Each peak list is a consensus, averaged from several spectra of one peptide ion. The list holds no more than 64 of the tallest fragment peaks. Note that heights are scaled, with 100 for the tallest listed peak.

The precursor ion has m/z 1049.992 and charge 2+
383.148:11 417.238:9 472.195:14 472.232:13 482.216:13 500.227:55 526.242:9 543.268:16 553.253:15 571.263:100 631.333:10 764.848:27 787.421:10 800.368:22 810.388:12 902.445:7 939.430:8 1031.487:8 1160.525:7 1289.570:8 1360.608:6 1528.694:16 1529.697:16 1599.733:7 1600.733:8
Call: EAEAVAPAAEEEDGVDVAAGAK
Chance of being right: 90%
Explained intensity: 94%; Bonds covered: 10 of 21; Residues the ladder does not order: E1-V5, P7-A8, G14-V15, D16-V17, A18-K22
Peak annotations:
b4-H2O 383.148
y5 417.238
a5 472.232
b5-H2O 482.216
b5 500.227
a6 543.268
b6-H2O 553.253
b6 571.263
y7 631.333
y16^2 764.848
y9 787.421
y17^2 800.368
b9 810.388
y10 902.445
b10 939.430
y11 1031.487
y12 1160.525
y13 1289.570
y14 1360.608
y16 1528.694
y16 isotope 1529.697
y17 1599.733
y17 isotope 1600.733

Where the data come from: The specimen is from Zea mays. Fragmentation | CID.